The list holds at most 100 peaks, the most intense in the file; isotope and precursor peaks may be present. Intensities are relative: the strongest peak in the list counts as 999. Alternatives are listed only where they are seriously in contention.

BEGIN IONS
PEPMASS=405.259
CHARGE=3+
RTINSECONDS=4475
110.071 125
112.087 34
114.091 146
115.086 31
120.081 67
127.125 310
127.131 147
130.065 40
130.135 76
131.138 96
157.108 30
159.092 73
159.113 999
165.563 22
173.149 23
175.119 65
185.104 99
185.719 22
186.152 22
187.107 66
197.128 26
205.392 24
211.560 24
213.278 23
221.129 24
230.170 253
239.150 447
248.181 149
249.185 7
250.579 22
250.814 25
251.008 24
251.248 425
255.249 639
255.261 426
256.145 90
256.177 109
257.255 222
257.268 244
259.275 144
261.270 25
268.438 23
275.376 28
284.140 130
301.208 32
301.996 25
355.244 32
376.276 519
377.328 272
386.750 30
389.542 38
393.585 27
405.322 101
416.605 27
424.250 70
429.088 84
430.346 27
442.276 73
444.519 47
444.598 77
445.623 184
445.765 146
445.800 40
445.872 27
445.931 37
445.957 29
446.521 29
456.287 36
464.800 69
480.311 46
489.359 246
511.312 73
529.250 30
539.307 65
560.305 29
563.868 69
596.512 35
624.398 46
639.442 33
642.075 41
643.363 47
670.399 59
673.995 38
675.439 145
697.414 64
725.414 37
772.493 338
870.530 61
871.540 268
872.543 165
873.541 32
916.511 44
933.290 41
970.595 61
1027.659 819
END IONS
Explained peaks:
m/z 376.276: y1 +K[+229.1629]
m/z 489.359: y2 +I
m/z 675.439: y3 +W
m/z 772.493: y4 +P
m/z 386.750: y4²⁺
m/z 464.800: y5²⁺ +R
m/z 1027.659: y6 +V
m/z 563.868: y7²⁺ +V
m/z 187.107: b2 +SV
m/z 442.276: b4 +VR
m/z 725.414: b6 +PW
m/z 456.287: y5-NH3²⁺
m/z 159.113: a2
m/z 697.414: a6
m/z 355.244: internal VVR
m/z 539.307: internal VRPW
m/z 112.087: immonium R-NH3
m/z 159.092: immonium W
m/z 230.170: intact tag
m/z 127.125: tag reporter
m/z 127.131: tag reporter
m/z 130.135: tag reporter
m/z 131.138: tag reporter
Peptide: SVVRPWIK[+229.1629] (confident)
Modified residues: a TMT 6/10/11-plex tag on K8 | Elemental formula: C55[13C]4H97N14[15N]O12 | Calculated monoisotopic mass: 1212.7546 Da | Backbone bonds with an ion: 7 of 7 | Precursor neutral mass: 1212.755 Da

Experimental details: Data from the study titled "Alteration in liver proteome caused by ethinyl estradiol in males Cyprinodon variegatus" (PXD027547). The sample comes from Cyprinodon variegatus. The sample: run type: fraction series; material: liver; sex: male; TMT mix: 5 ethinyl estradiol 100 ng/L pools and 5 solvent control (DMSO) pools; time: 7 days exposure. Protein digestion was performed with trypsin. The mass spectrometer used for acquisition was LTQ Orbitrap Elite.